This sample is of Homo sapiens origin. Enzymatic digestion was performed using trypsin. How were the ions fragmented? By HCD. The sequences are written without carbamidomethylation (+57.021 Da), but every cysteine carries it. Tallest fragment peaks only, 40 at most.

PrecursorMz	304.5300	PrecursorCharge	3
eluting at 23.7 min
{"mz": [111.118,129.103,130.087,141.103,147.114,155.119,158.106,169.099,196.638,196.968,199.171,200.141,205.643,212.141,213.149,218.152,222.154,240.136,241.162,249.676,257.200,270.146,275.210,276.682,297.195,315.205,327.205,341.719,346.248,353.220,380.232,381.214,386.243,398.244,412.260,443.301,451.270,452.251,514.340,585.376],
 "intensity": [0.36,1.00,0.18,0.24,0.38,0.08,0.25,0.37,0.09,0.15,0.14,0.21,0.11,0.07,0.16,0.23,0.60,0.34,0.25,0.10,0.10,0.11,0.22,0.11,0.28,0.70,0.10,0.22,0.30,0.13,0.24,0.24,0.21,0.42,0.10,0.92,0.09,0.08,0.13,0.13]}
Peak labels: 147.114 [y1 +K], 275.210 [y2 +K], 346.248 [y3 +A], 443.301 [y4 +P], 222.154 [y4 2+], 514.340 [y5 +A], 585.376 [y6 +A], 341.719 [y7 2+ +P], 327.205 [b3 +KTP], 398.244 [b4 +A], 129.103 [y1-H2O], 130.087 [y1-NH3], 257.200 [y2-H2O], 212.141 [b2-H2O], 380.232 [b4-H2O], 381.214 [b4-NH3], 451.270 [b5-H2O], 452.251 [b5-NH3], 141.103 [internal PA-CO], 169.099 [internal PA], 200.141 [internal AK], 240.136 [internal PAA], 270.146 [internal TPA], 297.195 [internal PAK]
Shortlist:
1. KTPAAPAKK, 0.99
Chemical formula: C41H74N12O11 | Precursor error: +8.9 ppm | Explained intensity: 69% | Backbone bonds with an ion: 7 of 8 | Species: Homo sapiens